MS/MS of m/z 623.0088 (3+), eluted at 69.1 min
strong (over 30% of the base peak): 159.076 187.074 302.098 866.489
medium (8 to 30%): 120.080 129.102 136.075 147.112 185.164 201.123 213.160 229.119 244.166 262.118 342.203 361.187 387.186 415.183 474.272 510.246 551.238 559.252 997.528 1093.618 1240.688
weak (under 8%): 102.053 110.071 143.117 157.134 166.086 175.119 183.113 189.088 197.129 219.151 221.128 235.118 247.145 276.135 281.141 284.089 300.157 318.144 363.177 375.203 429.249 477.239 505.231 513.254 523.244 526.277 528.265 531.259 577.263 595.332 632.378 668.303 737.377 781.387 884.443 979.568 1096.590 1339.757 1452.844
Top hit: DADILVFNIPHQFLPK
Reliability: secure, 99%
Mods: none; Intensity explained: 79%; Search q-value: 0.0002; Observed mass: 1866.005 Da; Order taken from the database: D1-A2, P10-H11, Q12-L14
Peak annotations:
| m/z | ion |
|---|---|
| 866.49 | y_7 |
| 302.10 | b_3 |
| 159.08 | a_2 |
| 187.07 | b_2 |
| 244.17 | y_2 |
| 120.08 | F immonium |
| 262.12 | FN internal |
| 1240.69 | y_10 |
| 201.12 | DI-CO internal |
| 361.19 | VFN internal |
| 1093.62 | y_9 |
| 229.12 | DI internal |
| 185.16 | LV-CO internal |
| 510.25 | PHQF internal |
| 213.16 | LV internal |
| 342.20 | DIL internal |
| 415.18 | b_4 |
| 129.10 | y_1-H2O |
| 474.27 | LVFN internal |
| 147.11 | y_1 |
| 387.19 | a_4 |
| 979.57 | y_8 |
| 1339.76 | y_11 |
| 247.15 | VF internal |
| 219.15 | VF-CO internal |
| 110.07 | H immonium |
| 528.27 | b_5 |
| 363.18 | PHQ internal |
| 632.38 | y_5 |
| 235.12 | PH internal |
| 276.14 | QF internal |
| 1452.84 | y_12 |
| 375.20 | FNI internal |
| 526.28 | HQFL internal |
| 284.09 | b_3-H2O |
| 300.16 | ADI internal |

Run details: Protease for the digest: trypsin.